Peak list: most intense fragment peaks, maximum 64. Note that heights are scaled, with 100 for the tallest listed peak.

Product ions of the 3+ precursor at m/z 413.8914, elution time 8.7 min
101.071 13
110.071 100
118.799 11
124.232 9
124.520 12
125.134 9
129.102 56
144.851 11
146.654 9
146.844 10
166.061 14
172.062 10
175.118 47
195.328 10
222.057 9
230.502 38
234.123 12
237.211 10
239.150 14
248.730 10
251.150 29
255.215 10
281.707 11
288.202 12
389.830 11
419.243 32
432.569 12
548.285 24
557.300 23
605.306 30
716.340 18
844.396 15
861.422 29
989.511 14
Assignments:
  175.118 y1
  288.202 y2
  419.243 y3
  548.285 y4
  605.306 y5
  861.422 y7
  989.511 y8
  251.150 b2
  716.340 y6-17
  844.396 y7-17
  101.071 imm Q
  110.071 imm H
Possible peptides:
- LHKQQGEMLR - 0.99
Chemical formula: C52H90N18O15S
Calculated mass: 1238.6554 Da
Precursor mass error: -2.4 ppm
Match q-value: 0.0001
Organism: Homo sapiens
Precursor neutral mass: 1238.652 Da
Order taken from the database: L1-H2

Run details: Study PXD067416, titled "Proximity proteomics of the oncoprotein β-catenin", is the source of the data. The sample analysed here came from Homo sapiens. Conditions of this sample: strain: HEK293T; material: cells, streptavidin pull-down of biotinylated proteins; treatment: biotin; dose: 500 µM biotin; time: 0.5 h biotin labelling; medium: DMEM with 10% fetal bovine serum. The protease here was trypsin. Fragmentation by HCD; spectra measured on LTQ Orbitrap Velos.